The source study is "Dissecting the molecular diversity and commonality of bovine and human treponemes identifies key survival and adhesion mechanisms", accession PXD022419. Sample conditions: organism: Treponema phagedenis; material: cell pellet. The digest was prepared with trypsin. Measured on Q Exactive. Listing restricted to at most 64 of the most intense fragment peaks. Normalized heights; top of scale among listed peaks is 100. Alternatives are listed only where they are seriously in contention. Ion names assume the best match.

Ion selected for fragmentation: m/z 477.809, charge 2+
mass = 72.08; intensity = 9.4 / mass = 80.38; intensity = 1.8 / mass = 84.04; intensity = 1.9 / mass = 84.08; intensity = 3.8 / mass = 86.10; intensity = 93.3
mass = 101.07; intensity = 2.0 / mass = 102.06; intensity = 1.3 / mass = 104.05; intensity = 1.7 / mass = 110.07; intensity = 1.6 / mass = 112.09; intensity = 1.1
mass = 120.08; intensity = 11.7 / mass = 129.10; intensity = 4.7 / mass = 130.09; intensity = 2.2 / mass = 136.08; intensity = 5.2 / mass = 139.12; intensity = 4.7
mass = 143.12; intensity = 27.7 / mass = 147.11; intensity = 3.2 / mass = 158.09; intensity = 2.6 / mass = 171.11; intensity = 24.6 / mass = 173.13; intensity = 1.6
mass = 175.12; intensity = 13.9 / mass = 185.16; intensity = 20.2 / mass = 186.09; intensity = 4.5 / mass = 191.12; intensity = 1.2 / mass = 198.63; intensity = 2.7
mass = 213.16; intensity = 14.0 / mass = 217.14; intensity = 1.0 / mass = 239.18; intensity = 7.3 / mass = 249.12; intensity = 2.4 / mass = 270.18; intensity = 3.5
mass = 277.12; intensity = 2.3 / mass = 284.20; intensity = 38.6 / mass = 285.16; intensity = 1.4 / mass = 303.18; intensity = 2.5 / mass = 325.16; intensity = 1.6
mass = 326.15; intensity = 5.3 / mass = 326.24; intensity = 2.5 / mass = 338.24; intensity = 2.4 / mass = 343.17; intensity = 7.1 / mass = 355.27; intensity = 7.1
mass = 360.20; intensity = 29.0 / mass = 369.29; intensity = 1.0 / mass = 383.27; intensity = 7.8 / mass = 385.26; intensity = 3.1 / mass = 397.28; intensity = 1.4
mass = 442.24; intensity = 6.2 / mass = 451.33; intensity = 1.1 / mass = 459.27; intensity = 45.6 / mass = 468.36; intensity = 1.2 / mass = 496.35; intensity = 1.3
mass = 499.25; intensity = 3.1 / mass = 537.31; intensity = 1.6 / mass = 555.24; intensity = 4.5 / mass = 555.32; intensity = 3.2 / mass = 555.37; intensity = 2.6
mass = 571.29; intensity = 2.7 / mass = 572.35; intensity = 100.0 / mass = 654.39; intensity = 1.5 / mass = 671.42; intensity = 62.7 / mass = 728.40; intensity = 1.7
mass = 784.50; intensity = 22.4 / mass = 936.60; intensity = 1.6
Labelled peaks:
m/z 572.35: y5
m/z 86.10: imm(L/I)
m/z 671.42: y6
m/z 459.27: y4
m/z 284.20: b3
m/z 360.20: y3
m/z 143.12: a2
m/z 171.11: b2
m/z 784.50: y7
m/z 185.16: internal LV-CO
m/z 213.16: internal LV
m/z 175.12: y1
m/z 72.08: imm(V)
m/z 383.27: b4
m/z 355.27: a4
m/z 343.17: y3-NH3
m/z 442.24: y4-NH3
m/z 186.09: internal GQ
m/z 270.18: internal LVG
m/z 555.32: y5-NH3
m/z 158.09: y1-NH3
m/z 326.24: internal LLV
m/z 303.18: y2
m/z 101.07: imm(Q)
m/z 84.04: imm(Q-NH3)
m/z 654.39: y6-NH3
m/z 285.16: internal VGQ
m/z 496.35: b5
m/z 468.36: a5
m/z 112.09: imm(R-NH3)
Best candidate: GLLVLVGQR [99%]
Modifications: none
Explained intensity: 86%
Cleavages seen: 7 of 8
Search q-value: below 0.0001
Residues whose order the peaks leave open: G1-L2